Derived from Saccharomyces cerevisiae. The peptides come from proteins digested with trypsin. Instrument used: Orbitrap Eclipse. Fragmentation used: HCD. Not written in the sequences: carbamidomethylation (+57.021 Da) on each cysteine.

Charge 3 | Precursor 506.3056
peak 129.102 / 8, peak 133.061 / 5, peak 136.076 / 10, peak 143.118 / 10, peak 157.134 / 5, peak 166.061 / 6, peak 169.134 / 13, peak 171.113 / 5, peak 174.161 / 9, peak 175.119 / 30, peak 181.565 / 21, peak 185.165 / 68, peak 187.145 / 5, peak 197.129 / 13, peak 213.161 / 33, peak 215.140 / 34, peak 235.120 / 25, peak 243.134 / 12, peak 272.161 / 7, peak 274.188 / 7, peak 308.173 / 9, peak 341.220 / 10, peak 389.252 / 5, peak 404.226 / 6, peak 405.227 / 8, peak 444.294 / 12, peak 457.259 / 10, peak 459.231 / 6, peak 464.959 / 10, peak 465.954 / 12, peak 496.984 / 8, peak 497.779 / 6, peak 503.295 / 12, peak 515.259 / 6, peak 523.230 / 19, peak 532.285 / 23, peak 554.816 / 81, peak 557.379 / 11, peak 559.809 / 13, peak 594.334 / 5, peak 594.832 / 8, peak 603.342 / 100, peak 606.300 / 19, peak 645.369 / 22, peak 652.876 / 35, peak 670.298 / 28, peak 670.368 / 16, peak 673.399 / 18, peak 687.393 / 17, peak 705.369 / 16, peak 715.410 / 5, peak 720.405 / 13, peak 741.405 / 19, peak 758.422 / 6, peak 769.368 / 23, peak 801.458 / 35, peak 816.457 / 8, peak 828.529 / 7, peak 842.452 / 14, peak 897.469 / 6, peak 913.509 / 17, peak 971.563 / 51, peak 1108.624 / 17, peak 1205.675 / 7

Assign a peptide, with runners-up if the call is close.
#1 VIVPHK[+42.0106]QGLNTLR, probability 99%

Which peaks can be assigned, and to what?
m/z 175.119: y1
m/z 389.252: y3
m/z 503.295: y4
m/z 673.399: y6
m/z 801.458: y7
m/z 971.563: y8
m/z 1108.624: y9
m/z 554.816: y9²⁺
m/z 1205.675: y10
m/z 603.342: y10²⁺
m/z 652.876: y11²⁺
m/z 213.161: b2
m/z 594.334: y10-H2O²⁺
m/z 594.832: y10-NH3²⁺
m/z 185.165: a2
m/z 169.134: int. VP-CO
m/z 171.113: int. GL
m/z 187.145: int. TL-CO
m/z 197.129: int. VP
m/z 215.140: int. TL
m/z 235.120: int. PH
m/z 308.173: int. HK[+42.0106]
m/z 405.227: int. PHK[+42.0106]
m/z 143.118: imm(K(ac))

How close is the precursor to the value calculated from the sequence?
m/z calculated: 506.3035. Resulting error: +4.2 ppm.